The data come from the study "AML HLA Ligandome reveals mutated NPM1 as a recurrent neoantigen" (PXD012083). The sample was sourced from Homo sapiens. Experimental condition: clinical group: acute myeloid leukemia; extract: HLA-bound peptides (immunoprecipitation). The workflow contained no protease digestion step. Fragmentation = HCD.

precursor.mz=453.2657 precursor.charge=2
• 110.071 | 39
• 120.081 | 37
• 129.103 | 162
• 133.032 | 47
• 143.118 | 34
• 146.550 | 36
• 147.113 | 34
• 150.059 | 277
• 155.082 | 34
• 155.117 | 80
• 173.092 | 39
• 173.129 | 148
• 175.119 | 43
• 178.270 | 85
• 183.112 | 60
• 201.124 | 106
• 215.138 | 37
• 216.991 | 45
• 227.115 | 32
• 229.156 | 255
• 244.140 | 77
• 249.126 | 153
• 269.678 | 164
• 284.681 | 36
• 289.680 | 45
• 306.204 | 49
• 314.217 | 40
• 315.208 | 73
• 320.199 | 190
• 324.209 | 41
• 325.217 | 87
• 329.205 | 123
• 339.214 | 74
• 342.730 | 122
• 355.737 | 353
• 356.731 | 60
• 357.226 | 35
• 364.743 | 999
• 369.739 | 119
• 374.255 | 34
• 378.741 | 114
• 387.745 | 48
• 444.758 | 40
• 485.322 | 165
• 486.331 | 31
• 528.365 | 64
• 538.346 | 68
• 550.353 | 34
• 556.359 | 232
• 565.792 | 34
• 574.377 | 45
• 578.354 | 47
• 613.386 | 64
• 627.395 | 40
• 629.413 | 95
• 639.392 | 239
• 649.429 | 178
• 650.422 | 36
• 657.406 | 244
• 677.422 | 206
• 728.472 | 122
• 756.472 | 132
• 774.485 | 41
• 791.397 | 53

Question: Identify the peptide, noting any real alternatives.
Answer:
1) SRIKATVM (prob. 99%)

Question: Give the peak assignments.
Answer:
y_1: 150.06
b_6: 657.41
b_6-H2O: 639.39
b_5: 556.36
b_6-H2O++: 320.20
b_4: 485.32
b_5-H2O++: 269.68
y_2: 249.13
b_7: 756.47
b_6++: 329.21
b_7-H2O++: 369.74
b_7++: 378.74
a_6: 629.41
b_2: 244.14
b_3-H2O: 339.21
b_5-H2O: 538.35
a_5: 528.37
prec-NH3++: 444.76
b_3: 357.23
b_2-NH3: 227.12